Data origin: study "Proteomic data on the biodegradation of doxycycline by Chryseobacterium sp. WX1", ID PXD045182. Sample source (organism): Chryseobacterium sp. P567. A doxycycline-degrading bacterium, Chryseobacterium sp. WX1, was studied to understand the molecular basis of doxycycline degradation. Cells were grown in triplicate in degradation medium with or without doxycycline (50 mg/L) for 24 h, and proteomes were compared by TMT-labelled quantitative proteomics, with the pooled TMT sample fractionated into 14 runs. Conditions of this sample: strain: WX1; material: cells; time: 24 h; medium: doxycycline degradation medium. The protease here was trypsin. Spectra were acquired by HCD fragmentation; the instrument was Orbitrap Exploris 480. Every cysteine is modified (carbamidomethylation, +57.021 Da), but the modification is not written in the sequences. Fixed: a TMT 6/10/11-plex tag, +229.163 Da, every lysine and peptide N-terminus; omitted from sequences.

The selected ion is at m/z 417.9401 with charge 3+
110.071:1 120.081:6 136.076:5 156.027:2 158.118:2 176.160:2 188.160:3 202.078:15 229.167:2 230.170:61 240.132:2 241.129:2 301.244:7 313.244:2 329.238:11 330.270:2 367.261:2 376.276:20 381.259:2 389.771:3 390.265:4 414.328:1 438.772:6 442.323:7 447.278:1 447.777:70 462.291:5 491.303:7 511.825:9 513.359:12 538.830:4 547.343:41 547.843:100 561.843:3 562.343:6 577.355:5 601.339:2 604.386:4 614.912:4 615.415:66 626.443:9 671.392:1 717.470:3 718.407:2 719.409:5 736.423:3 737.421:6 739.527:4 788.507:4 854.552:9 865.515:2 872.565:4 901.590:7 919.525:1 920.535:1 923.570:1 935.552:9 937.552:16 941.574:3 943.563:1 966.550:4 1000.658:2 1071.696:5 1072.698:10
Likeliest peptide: VIALLDK with a sodium ion in place of a proton (+21.982 Da); the site is not settled 0.40; other 0.60
Neutral mass: 1250.798 Da
Labelled peaks:
  376.28 y1
  923.57 y6
  462.29 y6^2
  329.24 b1
  442.32 b2
  513.36 b3
  626.44 b4
  739.53 b5
  301.24 a1
  414.33 a2
  230.17 intact tag